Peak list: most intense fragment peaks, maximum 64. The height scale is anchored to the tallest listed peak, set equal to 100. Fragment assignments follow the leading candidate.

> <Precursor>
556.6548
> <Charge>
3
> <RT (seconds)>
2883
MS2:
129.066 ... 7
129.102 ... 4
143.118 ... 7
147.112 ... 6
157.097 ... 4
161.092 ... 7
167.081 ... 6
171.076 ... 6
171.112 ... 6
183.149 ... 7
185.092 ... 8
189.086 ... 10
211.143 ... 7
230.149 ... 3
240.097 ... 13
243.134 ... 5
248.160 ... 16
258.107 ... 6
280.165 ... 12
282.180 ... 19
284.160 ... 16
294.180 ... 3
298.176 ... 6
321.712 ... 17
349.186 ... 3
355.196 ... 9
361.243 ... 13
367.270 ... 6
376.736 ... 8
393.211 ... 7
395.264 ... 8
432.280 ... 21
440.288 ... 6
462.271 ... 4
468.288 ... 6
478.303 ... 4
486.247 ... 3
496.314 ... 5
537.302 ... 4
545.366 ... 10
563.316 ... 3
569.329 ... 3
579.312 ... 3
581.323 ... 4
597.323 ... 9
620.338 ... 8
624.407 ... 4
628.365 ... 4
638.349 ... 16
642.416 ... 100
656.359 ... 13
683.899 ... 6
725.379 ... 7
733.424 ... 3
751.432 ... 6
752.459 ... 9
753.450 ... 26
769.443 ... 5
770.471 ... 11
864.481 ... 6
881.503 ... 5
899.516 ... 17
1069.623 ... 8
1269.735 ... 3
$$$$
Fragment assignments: 147.112 -> y1, 248.160 -> y2, 361.243 -> y3, 432.280 -> y4, 545.366 -> y5, 642.416 -> y6, 321.712 -> y6 2+, 770.471 -> y7, 899.516 -> y8, 1069.623 -> y10, 1269.735 -> y12, 683.899 -> y13 2+, 189.086 -> b2, 656.359 -> b7, 769.443 -> b8, 129.102 -> y1-H2O, 230.149 -> y2-H2O, 624.407 -> y6-H2O, 752.459 -> y7-H2O, 753.450 -> y7-NH3, 376.736 -> y7-H2O 2+, 881.503 -> y8-H2O, 171.076 -> b2-H2O, 284.160 -> b3-H2O, 581.323 -> b6-H2O, 638.349 -> b7-H2O, 751.432 -> b8-H2O, 161.092 -> a2, 628.365 -> a7, 143.118 -> LG-CO internal, 157.097 -> PS-CO internal, 167.081 -> PS-H2O internal, 171.112 -> LG internal, 183.149 -> LP-CO internal, 185.092 -> PS internal, 211.143 -> LP internal, 240.097 -> EQ-H2O internal, 243.134 -> LE internal, 258.107 -> EQ internal, 280.165 -> SLP-H2O internal, 282.180 -> PLA internal, 298.176 -> SLP internal, 355.196 -> PSLG internal, 395.264 -> PLAL internal, 496.314 -> PLALT internal, 597.323 -> PSLGLE internal
ID: TSLPSLGLEQPLALTK
Confidence: 0.99
Explained intensity: 85%
Backbone bonds with an ion: 13 of 15
Taxon: Homo sapiens
Order taken from the database: T1-S2, S5-L6

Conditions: Sample: Homo sapiens. Fragmentation mode: HCD.